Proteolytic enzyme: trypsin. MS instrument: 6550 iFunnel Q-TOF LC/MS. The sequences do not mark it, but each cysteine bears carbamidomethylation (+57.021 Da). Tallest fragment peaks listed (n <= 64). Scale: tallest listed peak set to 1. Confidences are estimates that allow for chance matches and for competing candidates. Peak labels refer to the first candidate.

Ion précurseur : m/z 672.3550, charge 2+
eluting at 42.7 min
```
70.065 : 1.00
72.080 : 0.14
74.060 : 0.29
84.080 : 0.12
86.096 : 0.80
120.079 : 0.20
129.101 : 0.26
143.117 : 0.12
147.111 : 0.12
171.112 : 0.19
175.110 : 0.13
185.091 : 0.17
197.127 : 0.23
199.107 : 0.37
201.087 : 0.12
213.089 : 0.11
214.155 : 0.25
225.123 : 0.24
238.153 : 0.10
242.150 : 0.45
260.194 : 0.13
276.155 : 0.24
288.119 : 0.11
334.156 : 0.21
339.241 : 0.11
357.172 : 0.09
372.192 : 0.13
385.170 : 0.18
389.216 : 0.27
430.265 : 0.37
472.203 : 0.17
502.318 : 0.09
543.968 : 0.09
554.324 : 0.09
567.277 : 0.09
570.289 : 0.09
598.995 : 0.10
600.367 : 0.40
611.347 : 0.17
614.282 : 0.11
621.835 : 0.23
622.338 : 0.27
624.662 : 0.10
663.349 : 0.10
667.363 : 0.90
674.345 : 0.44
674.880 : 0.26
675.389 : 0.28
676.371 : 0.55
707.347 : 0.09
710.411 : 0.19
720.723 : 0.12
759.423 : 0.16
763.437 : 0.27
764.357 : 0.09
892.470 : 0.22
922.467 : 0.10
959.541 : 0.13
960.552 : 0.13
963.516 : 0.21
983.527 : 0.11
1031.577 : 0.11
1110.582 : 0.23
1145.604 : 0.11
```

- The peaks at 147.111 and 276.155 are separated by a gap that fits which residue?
  A difference of 129.044 is observed; it matches glutamate (E), residue mass 129.043.

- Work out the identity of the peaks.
  y1 (147.111) | y2 (276.155) | y4 (502.318) | y6 (759.423) | y8 (959.541) | y10 (1145.604) | y11^2+ (621.835) | b2 (199.107) | b4 (385.170) | b5 (472.203) | y1-H2O (129.101) | b6-H2O (567.277) | a1 (74.060) | a2 (171.112) | p-H2O^2+ (663.349) | immonium P (70.065) | immonium K-NH3 (84.080) | immonium L/I (86.096) | y11^2+ M+1 (622.338) | y8 M+1 (960.552)

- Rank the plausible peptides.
  TPDASIEQLLEK
Conf.: secure
Alternative assignments: -

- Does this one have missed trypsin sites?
  No missed sites.

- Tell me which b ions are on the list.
  b2, b4 and b5.

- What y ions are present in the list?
  y1, y2, y4, y6, y8, y10 and y11.